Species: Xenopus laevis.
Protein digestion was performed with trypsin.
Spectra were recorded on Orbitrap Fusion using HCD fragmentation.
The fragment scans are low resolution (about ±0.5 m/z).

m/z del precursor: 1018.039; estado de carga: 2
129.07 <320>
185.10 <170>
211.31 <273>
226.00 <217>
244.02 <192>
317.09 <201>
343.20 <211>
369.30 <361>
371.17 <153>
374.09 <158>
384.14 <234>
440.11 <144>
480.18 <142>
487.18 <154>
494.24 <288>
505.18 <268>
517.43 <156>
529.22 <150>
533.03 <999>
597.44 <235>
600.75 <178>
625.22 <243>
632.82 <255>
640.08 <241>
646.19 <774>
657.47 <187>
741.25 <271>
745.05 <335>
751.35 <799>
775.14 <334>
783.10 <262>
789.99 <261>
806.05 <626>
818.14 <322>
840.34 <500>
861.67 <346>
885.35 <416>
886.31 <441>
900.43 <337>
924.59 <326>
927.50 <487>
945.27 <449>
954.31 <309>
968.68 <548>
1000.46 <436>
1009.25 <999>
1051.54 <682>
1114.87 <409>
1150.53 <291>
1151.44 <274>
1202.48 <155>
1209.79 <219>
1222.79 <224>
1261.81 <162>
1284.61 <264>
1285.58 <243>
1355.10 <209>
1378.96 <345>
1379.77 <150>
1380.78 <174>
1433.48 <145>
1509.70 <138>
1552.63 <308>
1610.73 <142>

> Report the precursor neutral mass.
2034.063 Da, the result of (m/z minus 1.00728) times 2.

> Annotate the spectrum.
129.07 y1-H2O+, 226.00 b3-H2O+, 244.02 b3+, 494.24 y4+, 517.43 y9-H2O++, 529.22 b6+, 657.47 b7+, 751.35 y6+, 840.34 y15++, 885.35 b9+, 945.27 b18++, 968.68 y18++, 1009.25 p-H2O++, 1051.54 y9+, 1150.53 y10+, 1284.61 b13+, 1285.58 b13+ isotope, 1378.96 y12+, 1379.77 y12+ isotope

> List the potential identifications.
1) VSGLGDKVEVGKDQEFTVK (confidence 99%)

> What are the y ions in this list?
y4, y6, y9, y10, y12, y15 and y18.